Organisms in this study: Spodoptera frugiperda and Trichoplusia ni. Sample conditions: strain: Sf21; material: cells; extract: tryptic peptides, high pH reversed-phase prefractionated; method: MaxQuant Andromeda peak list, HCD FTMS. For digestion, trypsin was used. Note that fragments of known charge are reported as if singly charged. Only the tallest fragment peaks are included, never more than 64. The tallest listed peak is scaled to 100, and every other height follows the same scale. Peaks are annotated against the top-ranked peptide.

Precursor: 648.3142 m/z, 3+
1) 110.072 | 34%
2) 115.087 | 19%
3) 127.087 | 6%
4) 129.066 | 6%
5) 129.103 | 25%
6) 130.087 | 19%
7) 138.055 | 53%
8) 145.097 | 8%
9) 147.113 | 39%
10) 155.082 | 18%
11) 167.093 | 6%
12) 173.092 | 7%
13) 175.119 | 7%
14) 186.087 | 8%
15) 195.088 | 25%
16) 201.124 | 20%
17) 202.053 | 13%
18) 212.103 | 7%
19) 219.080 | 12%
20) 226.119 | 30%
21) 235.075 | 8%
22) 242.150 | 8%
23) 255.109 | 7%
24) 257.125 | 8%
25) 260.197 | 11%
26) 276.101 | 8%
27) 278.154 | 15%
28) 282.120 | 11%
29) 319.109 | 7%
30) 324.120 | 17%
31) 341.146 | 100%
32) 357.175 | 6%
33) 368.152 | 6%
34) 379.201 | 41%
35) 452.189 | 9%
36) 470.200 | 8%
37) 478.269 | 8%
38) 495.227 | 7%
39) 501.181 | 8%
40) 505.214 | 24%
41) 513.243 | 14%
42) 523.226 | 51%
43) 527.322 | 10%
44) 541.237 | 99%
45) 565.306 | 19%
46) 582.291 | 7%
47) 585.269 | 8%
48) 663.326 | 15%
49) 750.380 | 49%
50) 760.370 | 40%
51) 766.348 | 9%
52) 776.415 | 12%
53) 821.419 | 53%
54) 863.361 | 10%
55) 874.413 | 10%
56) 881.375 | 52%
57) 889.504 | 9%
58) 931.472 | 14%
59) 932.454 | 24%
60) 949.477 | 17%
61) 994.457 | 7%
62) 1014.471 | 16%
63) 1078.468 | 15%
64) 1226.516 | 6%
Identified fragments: 110.072 imm H | 129.066 internal AG | 129.103 y1-H2O | 130.087 y1-NH3 | 145.097 internal TA-CO | 147.113 y1 | 155.082 internal TA-H2O | 167.093 a2 | 173.092 internal TA | 186.087 internal GQ | 195.088 b2 | 201.124 internal VT | 226.119 internal PQ | 242.150 internal LQ | 257.125 internal QAG | 278.154 y2 | 282.120 b3 | 341.146 internal PQD | 357.175 internal QDL | 379.201 y3 | 452.189 b5-H2O | 470.200 b5 | 478.269 y4 | 513.243 a6 | 523.226 b6-H2O | 541.237 b6 | 565.306 y5 | 582.291 internal PQDLQ | 750.380 y7 | 766.348 b8 | 821.419 y8 | 863.361 b9-H2O | 881.375 b9 | 931.472 y9-H2O | 932.454 y9-NH3 | 949.477 y9 | 994.457 b10
Shortlist:
1. GHSSTAPQDLQAGQSVTMK: 99%
Bonds covered: 14 of 18 | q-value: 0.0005